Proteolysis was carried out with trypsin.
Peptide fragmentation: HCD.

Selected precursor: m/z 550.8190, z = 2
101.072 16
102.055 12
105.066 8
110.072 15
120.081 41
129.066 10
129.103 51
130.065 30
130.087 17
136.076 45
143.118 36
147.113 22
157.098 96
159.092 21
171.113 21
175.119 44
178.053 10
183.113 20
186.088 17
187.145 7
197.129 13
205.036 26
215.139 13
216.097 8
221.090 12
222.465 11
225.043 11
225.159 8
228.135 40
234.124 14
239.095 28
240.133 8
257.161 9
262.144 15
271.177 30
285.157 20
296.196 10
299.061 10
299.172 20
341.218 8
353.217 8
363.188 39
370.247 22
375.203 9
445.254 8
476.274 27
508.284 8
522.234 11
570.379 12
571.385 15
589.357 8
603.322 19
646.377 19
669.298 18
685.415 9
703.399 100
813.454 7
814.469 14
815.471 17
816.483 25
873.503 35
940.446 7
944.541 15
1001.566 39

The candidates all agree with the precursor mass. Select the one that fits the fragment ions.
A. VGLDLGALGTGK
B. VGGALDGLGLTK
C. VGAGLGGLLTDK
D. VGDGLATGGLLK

Option: C; peptide: VGAGLGGLLTDK.

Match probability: 99%
Annotation:
101.072,int. GA-CO
129.066,int. GA
129.103,a2
130.087,y1-NH3
143.118,int. GL-CO
147.113,y1
157.098,b2
171.113,int. GL
186.088,int. GAG
187.145,int. LT-CO
197.129,int. LT-H2O
215.139,int. LT
228.135,b3
257.161,a4
262.144,y2
285.157,b4
299.172,int. GAGL
341.218,int. LGGL
363.188,y3
476.274,y4
589.357,y5
646.377,y6
703.399,y7
816.483,y8
873.503,y9
944.541,y10
1001.566,y11